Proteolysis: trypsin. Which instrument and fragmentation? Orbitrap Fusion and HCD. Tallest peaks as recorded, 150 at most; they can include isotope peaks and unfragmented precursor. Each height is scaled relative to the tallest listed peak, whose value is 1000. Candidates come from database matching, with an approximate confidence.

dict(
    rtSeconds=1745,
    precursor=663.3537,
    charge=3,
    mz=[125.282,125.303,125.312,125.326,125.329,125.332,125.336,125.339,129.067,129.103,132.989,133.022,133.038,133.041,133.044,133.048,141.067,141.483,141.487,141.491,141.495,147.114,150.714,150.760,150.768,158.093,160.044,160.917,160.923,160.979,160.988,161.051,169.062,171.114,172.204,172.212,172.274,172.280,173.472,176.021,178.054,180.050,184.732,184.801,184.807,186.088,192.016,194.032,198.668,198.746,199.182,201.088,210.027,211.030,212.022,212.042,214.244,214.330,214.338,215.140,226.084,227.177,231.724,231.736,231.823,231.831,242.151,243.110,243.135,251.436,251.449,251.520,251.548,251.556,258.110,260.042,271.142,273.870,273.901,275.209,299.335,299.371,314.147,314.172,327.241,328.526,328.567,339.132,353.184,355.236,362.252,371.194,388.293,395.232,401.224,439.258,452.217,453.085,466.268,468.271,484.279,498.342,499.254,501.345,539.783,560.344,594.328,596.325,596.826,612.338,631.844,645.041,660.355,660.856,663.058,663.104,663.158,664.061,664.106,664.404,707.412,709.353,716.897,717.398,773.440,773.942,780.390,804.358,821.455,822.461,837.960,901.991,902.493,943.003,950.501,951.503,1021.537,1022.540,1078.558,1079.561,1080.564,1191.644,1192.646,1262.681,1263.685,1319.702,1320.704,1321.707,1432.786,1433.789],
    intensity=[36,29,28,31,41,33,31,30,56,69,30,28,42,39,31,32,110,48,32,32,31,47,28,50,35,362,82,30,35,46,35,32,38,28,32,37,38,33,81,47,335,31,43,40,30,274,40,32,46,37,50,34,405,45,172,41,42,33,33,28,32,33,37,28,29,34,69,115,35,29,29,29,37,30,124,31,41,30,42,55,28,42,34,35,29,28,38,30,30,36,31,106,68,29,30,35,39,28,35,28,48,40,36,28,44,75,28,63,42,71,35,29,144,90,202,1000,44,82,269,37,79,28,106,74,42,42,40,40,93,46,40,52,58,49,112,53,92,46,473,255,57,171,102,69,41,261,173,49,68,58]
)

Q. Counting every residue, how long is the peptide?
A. It contains 20 residues.

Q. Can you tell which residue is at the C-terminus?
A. Lysine, written K.

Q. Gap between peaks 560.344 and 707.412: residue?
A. They sit 147.068 apart, and that matches phenylalanine (F) (residue mass 147.068).

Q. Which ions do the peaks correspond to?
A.
129.067,internal AG
129.103,y1-H2O
147.114,y1
158.093,a2
169.062,b2-NH3
171.114,internal LG
186.088,b2
199.182,internal LL-CO
201.088,internal AE
215.140,internal EL-CO
226.084,b3-NH3
227.177,internal LL
242.151,internal LGA
243.110,b3
243.135,internal EL
258.110,internal GAE
275.209,y2
314.147,b4
314.172,internal AEL
355.236,internal LLGA
371.194,internal GAEL
388.293,y3
539.783,y10(2+)
560.344,y5
596.325,y11(2+)
596.826,y11(2+) isotope
631.844,y12(2+)
660.355,y13(2+)
660.856,y13(2+) isotope
707.412,y6
709.353,b8-NH3
716.897,y14(2+)
717.398,y14(2+) isotope
773.440,y15(2+)
773.942,y15(2+) isotope
780.390,b9-NH3
821.455,y7
822.461,y7 isotope
837.960,y16(2+)
901.991,y18(2+)
902.493,y18(2+) isotope
950.501,y8
951.503,y8 isotope
1021.537,y9
1022.540,y9 isotope
1078.558,y10
1079.561,y10 isotope
1080.564,y10 2nd isotope
1191.644,y11
1192.646,y11 isotope
1262.681,y12
1263.685,y12 isotope
1319.702,y13
1320.704,y13 isotope
1321.707,y13 2nd isotope
1432.786,y14
1433.789,y14 isotope

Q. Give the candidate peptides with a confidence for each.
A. NAGAELLGALGAENFGDIKK
Assignment confidence: firm

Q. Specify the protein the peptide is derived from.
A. Putative phosphoglucomutase (pgm, A0A6G7GY81, Kuenenia stuttgartiensis), residues 77 to 96.

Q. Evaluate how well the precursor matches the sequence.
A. Expected m/z 663.3531; deviation +0.9 ppm.